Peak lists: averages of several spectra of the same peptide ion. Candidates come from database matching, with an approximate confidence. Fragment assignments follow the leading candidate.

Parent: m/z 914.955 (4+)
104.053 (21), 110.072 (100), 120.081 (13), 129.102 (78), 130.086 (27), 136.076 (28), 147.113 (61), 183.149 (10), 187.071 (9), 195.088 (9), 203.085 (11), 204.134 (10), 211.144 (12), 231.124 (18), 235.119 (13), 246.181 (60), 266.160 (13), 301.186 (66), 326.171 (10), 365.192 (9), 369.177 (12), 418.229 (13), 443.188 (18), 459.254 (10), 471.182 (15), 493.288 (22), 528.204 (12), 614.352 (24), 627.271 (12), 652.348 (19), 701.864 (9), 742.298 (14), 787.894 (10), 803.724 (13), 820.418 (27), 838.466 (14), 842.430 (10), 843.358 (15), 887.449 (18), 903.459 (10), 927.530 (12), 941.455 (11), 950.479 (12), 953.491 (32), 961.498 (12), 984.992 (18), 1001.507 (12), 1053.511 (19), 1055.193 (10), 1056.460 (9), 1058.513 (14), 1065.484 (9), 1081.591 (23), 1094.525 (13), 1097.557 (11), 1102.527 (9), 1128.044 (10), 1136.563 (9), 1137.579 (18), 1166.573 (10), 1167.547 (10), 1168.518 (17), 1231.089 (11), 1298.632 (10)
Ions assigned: 110.072 is immonium H, 120.081 is immonium F, 129.102 is y1-H2O, 130.086 is y1-NH3, 136.076 is immonium Y, 147.113 is y1, 246.181 is y2, 266.160 is b2, 326.171 is internal N[Deamidated]LP, 838.466 is y8, 953.491 is y9, 984.992 is y20 2+, 1055.193 is y30 3+, 1081.591 is y10, 1094.525 is b21-H2O 2+, 1167.547 is b22 2+, 1298.632 is y25-H2O 2+
Proposed peptide: KHN[Deamidated]LPHN[Deamidated]SLN[Deamidated]FVFHGGSGSTAQEIKDSVSYGVVK - 0.90
Molecular formula: C162H246N44O53; Calculated mass: 3655.7907 Da; Bonds covered: 9 of 33; Stretches of unproven order: K1-H2, N3-L4, P5-H14, G15-Q22, E23-I24, S27-V32

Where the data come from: Species: Escherichia coli. Fragmented using HCD.